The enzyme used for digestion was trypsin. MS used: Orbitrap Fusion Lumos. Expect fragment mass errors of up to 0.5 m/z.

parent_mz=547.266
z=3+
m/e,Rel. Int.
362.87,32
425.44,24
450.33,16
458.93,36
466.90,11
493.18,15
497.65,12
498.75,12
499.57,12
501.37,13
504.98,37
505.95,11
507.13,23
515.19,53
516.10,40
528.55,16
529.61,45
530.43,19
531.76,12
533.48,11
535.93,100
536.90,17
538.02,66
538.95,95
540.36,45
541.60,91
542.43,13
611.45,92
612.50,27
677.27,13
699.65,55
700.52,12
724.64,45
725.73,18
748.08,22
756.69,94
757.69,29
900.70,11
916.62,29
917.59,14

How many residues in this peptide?
A total of 13 residues.

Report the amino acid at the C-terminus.
Arginine (R).

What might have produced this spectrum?
- KNHDEYEIADHLR - very strong, 99%

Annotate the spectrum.
362.87 y6++, 425.44 y3, 458.93 b7++, 466.90 y11+++, 504.98 y12+++, 515.19 b8++, 540.36 y4, 541.60 parent-H2O+++, 611.45 y5, 612.50 y5 13C, 677.27 b11++, 699.65 y11++, 724.64 y6, 725.73 y6 13C, 756.69 y12++, 916.62 b7, 917.59 b7 13C

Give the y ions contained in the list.
y3, y4, y5, y6, y11 and y12.

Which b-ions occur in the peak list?
b7, b8 and b11.